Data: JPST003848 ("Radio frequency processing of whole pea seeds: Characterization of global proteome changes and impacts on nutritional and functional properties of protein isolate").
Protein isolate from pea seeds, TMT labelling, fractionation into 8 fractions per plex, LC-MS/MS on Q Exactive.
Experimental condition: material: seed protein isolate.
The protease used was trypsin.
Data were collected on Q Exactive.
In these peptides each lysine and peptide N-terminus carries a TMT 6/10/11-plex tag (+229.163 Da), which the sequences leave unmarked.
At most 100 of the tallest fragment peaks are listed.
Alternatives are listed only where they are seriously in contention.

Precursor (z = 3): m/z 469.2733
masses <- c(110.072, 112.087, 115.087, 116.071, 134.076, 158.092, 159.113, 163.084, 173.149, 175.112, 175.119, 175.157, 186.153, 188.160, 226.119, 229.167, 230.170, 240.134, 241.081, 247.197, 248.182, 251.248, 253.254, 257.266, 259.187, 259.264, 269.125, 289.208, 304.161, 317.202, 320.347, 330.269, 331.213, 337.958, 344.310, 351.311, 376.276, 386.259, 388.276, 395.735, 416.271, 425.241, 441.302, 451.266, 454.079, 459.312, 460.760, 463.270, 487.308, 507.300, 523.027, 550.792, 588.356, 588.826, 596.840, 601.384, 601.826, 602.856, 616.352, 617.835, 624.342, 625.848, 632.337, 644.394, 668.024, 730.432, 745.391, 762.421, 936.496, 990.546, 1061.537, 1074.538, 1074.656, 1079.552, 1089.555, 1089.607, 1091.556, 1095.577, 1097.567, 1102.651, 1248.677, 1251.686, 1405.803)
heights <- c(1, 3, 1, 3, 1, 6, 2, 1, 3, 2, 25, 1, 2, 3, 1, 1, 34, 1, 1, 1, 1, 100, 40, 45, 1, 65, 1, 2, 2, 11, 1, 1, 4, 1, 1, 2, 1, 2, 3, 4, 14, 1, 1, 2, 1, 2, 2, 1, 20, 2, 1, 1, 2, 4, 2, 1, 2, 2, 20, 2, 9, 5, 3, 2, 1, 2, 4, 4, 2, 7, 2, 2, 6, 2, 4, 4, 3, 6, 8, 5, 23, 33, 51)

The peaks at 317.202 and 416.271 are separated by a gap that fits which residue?
The gap equals 99.069 and corresponds to valine (V), which has a residue mass of 99.068.

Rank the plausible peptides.
SVAEEKER
Match confidence: very high
Competing matches: none close

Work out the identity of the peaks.
imm R-NH3: 112.087
y1-NH3+: 158.092
y1+: 175.119
whole tag: 230.170
a1+: 289.208
y2+: 304.161
b1+: 317.202
y3++: 331.213
a2+: 388.276
y4++: 395.735
b2+: 416.271
a3+: 459.312
p-H2O+++: 463.270
b3+: 487.308
a4+: 588.356
b4+: 616.352
y3-NH3+: 644.394
b5+: 745.391
y6+: 990.546
a6+: 1074.656
y7+: 1089.607
b6+: 1102.651
p+: 1405.803

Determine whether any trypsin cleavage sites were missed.
Cleavage did not occur after K6; the total is 1.